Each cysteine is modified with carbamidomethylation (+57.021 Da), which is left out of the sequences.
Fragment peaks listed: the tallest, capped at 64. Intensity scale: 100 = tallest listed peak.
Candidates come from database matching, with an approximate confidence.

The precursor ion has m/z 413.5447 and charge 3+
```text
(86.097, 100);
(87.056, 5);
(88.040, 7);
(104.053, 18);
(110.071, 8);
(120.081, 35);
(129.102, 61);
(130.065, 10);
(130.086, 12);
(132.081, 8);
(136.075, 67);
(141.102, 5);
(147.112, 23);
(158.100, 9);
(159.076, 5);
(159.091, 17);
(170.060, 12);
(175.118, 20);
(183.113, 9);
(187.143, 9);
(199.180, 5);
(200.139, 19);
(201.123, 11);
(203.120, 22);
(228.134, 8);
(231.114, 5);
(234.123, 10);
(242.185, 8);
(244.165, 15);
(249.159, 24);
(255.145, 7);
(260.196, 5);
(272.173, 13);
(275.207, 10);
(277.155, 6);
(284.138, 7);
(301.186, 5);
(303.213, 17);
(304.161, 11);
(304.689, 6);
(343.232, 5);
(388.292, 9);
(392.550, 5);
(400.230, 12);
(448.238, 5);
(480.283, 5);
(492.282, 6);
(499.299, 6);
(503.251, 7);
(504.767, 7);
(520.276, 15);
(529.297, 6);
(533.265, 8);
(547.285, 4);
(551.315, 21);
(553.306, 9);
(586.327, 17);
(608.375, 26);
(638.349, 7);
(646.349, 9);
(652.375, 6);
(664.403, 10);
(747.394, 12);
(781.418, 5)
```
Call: MVNFTIDDKR - 99%
Monoisotopic mass: 1237.6125 Da
Bond coverage: 6 of 9
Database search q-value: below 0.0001
Annotation:
86.097 imm L/I
87.056 imm N
88.040 imm D
104.053 imm M
120.081 imm F
175.118 y1
203.120 a2
231.114 b2
303.213 y2
400.230 y3-H2O
533.265 y4
646.349 y5
747.394 y6

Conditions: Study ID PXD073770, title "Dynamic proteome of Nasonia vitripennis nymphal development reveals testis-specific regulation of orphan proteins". The sample derives from Nasonia vitripennis. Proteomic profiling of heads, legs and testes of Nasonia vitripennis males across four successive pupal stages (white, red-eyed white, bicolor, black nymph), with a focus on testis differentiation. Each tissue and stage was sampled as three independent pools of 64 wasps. The digesting enzyme was trypsin. Instrument | Q Exactive HF.